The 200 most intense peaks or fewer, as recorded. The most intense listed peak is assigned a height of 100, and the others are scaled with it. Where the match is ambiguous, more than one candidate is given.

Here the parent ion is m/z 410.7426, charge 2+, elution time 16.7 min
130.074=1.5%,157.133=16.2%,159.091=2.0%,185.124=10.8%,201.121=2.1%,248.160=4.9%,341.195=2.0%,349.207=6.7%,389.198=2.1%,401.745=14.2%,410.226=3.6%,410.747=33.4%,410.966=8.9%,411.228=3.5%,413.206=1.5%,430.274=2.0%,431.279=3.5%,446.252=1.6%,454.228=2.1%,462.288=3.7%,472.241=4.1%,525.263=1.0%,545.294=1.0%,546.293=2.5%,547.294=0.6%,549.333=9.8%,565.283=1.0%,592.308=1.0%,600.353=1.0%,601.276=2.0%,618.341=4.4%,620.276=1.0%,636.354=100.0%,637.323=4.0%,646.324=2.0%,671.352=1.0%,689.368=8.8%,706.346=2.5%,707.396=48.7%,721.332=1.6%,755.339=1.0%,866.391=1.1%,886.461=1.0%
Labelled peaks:
ion	m/z
y2	248.160
y3	349.207
y4	462.288
y5	549.333
y6	636.354
y7	707.396
y6-H2O	618.341
y7-H2O	689.368
a2	157.133
prec-H2O^2+	401.745
internal SL	201.121
Peptide call: LASSLTTK (confidence 99%)
Chemical formula: C35H65N9O13
Calculated monoisotopic mass: 819.4702 Da
Error: +0.6 ppm
Intensity explained: 67%
Bonds covered: 6 of 7
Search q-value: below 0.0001
Measured neutral mass: 819.471 Da

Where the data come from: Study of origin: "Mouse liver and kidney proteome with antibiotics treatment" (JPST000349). Sample origin: Mus musculus. Liver and kidney membrane fractions (crude and plasma membrane), digested and analysed on a TripleTOF 5600 in information-dependent acquisition mode. Proteolysis: trypsin. Analysis was carried out on TripleTOF 5600.